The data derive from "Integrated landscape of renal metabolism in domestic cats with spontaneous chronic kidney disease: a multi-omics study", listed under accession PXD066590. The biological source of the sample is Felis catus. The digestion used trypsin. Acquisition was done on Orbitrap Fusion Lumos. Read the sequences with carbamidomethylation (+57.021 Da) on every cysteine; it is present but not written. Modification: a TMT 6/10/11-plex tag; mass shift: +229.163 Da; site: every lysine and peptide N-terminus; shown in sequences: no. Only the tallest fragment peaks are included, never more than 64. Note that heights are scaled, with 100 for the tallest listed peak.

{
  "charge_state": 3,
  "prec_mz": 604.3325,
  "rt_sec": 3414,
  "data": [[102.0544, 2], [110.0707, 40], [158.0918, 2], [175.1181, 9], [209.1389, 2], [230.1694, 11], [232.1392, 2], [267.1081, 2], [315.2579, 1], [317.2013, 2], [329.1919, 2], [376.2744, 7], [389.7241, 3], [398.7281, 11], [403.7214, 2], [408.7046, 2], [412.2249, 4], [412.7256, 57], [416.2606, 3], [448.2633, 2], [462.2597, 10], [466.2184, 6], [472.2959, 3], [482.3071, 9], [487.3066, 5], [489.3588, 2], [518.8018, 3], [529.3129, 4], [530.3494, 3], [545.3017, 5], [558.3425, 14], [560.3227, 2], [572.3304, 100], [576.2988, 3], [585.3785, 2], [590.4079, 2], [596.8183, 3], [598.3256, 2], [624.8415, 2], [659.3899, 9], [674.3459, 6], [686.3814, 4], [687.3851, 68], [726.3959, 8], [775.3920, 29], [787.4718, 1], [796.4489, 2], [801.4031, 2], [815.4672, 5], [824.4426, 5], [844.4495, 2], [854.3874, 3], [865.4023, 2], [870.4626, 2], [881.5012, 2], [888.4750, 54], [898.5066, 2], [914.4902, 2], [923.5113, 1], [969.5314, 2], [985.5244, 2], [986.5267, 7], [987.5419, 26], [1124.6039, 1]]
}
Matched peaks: 175.1181 (y1 +R); 416.2606 (y3 +QL); 545.3017 (y4 +E); 674.3459 (y5 +E); 775.3920 (y6 +T); 888.4750 (y7 +L); 987.5419 (y8 +V); 1124.6039 (y9 +H); 317.2013 (b1 +S); 487.3066 (b3 +LG); 558.3425 (b4 +A); 687.3851 (b5 +E); 824.4426 (b6 +H); 412.7256 (b6^2); 923.5113 (b7 +V); 462.2597 (b7^2); 518.8018 (b8^2 +L); 158.0918 (y1-17); 870.4626 (y7-18); 969.5314 (y8-18); 403.7214 (b6-18^2); 560.3227 (b9-18^2); 624.8415 (b10-18^2); 530.3494 (a4); 659.3899 (a5); 796.4489 (a6); 598.3256 (p-18^3); 267.1081 (EH internal); 102.0544 (imm E); 110.0707 (imm H); 230.1694 (intact tag)
Suggested sequence: SLGAEHVLTEEQLR, 0.99
Modifications: only the fixed ones
Molecular formula: C75[13C]4H132N21[15N]O26
Calculated mass: 1809.9788 Da
Matched intensity: 65%
Bonds covered: 11 of 13
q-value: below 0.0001
Species: Felis catus
Neutral mass: 1809.976 Da
Order taken from the database: L2-G3, Q12-L13